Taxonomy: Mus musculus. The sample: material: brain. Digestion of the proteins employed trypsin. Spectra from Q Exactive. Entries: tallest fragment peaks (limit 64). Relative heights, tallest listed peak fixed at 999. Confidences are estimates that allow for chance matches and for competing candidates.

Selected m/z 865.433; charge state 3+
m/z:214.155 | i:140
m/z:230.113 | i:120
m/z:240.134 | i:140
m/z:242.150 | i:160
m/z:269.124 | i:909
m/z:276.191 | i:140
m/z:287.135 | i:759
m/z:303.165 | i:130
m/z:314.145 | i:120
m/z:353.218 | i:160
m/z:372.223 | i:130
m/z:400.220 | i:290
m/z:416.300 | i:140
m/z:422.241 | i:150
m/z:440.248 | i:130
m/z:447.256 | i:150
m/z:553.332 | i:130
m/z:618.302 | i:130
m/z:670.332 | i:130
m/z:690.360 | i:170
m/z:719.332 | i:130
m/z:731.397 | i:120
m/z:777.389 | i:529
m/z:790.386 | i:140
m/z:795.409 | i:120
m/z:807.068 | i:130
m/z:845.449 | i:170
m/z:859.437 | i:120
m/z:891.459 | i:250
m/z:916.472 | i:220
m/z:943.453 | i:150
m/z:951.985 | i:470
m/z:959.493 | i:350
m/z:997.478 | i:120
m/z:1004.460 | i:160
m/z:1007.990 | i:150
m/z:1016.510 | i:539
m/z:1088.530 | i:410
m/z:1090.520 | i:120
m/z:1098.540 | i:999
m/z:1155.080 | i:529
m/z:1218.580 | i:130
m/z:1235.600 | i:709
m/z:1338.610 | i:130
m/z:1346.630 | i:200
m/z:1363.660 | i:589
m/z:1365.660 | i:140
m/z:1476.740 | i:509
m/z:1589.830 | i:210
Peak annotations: {"416.300": "y3", "731.397": "y6", "845.449": "y7", "959.493": "y8", "1088.530": "y9", "1235.600": "y10", "618.302": "y10(2+)", "1363.660": "y11", "1476.740": "y12", "1589.830": "y13", "795.409": "y13(2+)", "859.437": "y14(2+)", "916.472": "y15(2+)", "951.985": "y16(2+)", "1016.510": "y17(2+)", "287.135": "b3", "400.220": "b4", "1218.580": "y10-NH3", "1346.630": "y11-NH3", "1007.990": "y17-NH3(2+)", "269.124": "b3-H2O", "372.223": "a4", "214.155": "int. QL-CO", "230.113": "int. TQ", "242.150": "int. QL", "314.145": "int. ANQ"}
Suggested sequence: GTQLYEANQLLQFENNAEDLKR 99%
Modifications: none
Molecular formula: C112H176N32O39
Theoretical neutral mass: 2593.2772 Da
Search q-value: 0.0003
Protein: Spectrin alpha chain, erythrocytic 1 (Spta1, P08032)
Organism: Mus musculus
Order not shown by the fragments: G1-Q3, A17-D19, L20-R22